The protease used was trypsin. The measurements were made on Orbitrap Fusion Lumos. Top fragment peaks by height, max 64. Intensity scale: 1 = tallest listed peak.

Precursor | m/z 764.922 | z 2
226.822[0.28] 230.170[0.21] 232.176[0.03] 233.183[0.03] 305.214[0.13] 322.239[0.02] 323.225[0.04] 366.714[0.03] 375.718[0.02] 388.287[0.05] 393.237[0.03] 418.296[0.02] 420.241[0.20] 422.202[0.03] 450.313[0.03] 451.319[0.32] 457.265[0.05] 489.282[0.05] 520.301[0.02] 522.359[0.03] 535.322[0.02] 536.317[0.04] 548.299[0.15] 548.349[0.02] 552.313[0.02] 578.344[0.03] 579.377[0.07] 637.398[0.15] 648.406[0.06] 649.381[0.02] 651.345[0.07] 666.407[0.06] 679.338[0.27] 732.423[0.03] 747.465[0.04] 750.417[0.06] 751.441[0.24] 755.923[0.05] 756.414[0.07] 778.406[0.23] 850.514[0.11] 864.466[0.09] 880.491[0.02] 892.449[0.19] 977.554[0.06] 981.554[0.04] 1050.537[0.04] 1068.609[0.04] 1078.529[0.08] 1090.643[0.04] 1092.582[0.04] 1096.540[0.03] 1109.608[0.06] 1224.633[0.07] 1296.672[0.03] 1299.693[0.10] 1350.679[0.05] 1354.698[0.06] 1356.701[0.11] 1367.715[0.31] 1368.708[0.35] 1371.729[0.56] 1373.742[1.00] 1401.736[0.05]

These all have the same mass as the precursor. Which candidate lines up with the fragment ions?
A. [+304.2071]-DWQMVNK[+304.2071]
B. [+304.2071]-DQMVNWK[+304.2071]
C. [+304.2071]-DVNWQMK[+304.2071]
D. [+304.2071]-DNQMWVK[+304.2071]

Answer B: [+304.2071]-DQMVNWK[+304.2071].

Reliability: very high
Interpreted peaks: {"whole tag": 305.214, "b1": 420.241, "y1": 451.319, "a2": 520.301, "b2": 548.299, "y2": 637.398, "a3": 651.345, "b3": 679.338, "a4": 750.417, "y3": 751.441, "p-H2O 2+": 755.923, "p-NH3 2+": 756.414, "b4": 778.406, "y4": 850.514, "b5": 892.449, "y5": 981.554, "a6": 1050.537, "b6": 1078.529, "y6-NH3": 1092.582, "y6": 1109.608}